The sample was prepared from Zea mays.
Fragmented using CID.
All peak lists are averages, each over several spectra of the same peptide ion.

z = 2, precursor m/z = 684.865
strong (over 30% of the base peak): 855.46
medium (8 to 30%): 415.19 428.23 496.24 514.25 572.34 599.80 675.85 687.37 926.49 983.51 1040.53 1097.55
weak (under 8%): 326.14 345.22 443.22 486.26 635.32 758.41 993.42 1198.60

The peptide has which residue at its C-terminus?
Arginine, R.

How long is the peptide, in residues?
Number of residues: 16.

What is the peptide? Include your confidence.
VATGGGAPADGGIAVR (firm, 99%)

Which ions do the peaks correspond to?
* 345.22 = y3
* 572.34 = y6
* 687.37 = y7
* 758.41 = y8
* 855.46 = y9
* 428.23 = y9^2+
* 926.49 = y10
* 983.51 = y11
* 1040.53 = y12
* 1097.55 = y13
* 1198.60 = y14
* 599.80 = y14^2+
* 635.32 = y15^2+
* 443.22 = b6
* 514.25 = b7
* 496.24 = b7-H2O
* 486.26 = a7
* 675.85 = parent-H2O^2+

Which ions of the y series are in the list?
y3, y6, y7, y8, y9, y10, y11, y12, y13, y14 and y15.